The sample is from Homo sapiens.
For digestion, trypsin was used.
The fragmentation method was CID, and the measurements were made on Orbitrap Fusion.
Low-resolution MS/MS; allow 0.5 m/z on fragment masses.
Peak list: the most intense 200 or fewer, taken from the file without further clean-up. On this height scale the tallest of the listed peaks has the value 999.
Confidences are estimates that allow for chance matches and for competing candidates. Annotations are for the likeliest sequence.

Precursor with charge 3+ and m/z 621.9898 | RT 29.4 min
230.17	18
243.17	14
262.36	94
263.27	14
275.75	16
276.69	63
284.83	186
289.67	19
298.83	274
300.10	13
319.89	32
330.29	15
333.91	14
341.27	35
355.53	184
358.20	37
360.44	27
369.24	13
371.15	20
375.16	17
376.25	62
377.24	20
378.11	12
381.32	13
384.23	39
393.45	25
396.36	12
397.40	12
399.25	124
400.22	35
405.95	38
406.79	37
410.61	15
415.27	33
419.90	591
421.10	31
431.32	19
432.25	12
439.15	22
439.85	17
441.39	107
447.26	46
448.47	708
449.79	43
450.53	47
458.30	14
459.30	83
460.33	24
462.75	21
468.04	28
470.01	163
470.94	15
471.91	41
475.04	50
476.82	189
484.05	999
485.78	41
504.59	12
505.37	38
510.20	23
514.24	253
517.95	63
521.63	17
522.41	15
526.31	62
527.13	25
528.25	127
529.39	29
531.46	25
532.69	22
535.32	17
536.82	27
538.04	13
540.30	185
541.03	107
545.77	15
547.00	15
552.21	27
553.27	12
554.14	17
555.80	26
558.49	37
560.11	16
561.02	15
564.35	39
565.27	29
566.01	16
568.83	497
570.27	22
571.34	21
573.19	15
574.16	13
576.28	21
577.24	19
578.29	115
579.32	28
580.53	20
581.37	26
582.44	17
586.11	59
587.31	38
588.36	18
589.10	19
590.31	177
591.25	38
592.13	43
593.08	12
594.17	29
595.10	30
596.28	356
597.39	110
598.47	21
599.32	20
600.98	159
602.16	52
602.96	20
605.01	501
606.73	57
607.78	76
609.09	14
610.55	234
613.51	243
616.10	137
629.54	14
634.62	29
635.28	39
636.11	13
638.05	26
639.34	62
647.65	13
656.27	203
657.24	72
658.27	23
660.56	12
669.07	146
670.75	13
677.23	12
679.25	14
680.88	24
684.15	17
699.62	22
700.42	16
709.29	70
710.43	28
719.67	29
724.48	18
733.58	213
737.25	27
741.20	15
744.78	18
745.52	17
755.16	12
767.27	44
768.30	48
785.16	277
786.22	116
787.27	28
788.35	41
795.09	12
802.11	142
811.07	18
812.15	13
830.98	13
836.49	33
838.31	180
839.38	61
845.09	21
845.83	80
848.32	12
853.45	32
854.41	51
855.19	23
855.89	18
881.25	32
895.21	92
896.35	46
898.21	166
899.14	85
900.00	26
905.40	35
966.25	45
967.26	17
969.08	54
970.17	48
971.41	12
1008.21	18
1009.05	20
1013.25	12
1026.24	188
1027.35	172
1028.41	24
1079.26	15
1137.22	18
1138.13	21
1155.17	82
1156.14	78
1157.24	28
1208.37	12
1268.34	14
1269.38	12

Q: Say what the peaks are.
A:
399.25 → y3
528.25 → y4
656.27 → y5
785.16 → y6
898.21 → y7
1026.24 → y9
514.24 → y9++
578.29 → y10++
358.20 → b1
459.30 → b2
596.28 → b3
298.83 → b3++
709.29 → b4
355.53 → b4++
838.31 → b5
419.90 → b5++
895.21 → b6
448.47 → b6++
484.05 → b7++
540.30 → b8++
605.01 → b9++
669.07 → b10++
733.58 → b11++
802.11 → b12++
845.83 → b13++
616.10 → parent-H2O+++
400.22 → y3 isotope
460.33 → b2 isotope
529.39 → y4 isotope
597.39 → b3 isotope
657.24 → y5 isotope
710.43 → b4 isotope
786.22 → y6 isotope
839.38 → b5 isotope
896.35 → b6 isotope
899.14 → y7 isotope

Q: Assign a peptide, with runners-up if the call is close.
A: (+229.16)-QTHLEGALEQEHSR, probability 0.99

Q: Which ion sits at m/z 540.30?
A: What appears at m/z 540.30 is b8++, namely the first 8 residues (QTHLEGAL), charge 2+.

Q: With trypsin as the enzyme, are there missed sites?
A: No site was missed.